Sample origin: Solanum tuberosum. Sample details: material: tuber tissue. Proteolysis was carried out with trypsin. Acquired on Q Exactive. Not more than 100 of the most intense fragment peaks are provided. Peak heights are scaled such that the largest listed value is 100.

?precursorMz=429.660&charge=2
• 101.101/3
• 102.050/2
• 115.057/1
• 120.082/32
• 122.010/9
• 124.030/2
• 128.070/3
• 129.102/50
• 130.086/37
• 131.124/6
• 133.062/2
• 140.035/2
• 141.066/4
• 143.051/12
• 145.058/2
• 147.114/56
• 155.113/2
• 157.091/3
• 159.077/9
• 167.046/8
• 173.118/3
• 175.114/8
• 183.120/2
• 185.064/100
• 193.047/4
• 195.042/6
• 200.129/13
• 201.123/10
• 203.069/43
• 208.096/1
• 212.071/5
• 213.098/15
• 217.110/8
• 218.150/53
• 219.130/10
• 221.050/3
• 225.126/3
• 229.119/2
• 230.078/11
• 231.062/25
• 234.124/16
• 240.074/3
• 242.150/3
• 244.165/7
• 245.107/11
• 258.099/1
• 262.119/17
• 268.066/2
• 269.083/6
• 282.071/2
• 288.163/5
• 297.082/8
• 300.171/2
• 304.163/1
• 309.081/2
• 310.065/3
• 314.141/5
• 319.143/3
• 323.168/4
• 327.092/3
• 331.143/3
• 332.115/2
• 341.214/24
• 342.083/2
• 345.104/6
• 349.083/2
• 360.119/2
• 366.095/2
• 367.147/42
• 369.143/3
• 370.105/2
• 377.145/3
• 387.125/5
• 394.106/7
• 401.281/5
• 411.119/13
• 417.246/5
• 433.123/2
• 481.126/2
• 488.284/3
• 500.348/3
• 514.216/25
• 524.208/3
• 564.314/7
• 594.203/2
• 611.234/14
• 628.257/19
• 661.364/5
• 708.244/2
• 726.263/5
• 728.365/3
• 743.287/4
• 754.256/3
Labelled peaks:
m/z 147.114: y1 +K
m/z 218.150: y2 +A
m/z 367.147: y3 +C(+45.99)
m/z 514.216: y4 +F
m/z 628.257: y5 +N
m/z 743.287: y6 +D
m/z 231.062: b2 +DD
m/z 345.104: b3 +N
m/z 129.102: y1-H2O
m/z 130.086: y1-NH3
m/z 201.123: y2-NH3
m/z 611.234: y5-NH3
m/z 726.263: y6-NH3
m/z 327.092: b3-H2O
m/z 203.069: a2
m/z 230.078: internal DN
m/z 234.124: internal NF-CO
m/z 262.119: internal NF
m/z 377.145: internal DNF
m/z 411.119: internal NFC(+45.99)
m/z 120.082: Imm-F
Proposed peptides:
1. DDNFC(+45.99)AK, very high
PTMs: methylthio (MMTS) blocking on C5
Molecular formula: C34H51N9O13S2
Bonds covered: 6 of 6
Measured neutral mass: 857.305 Da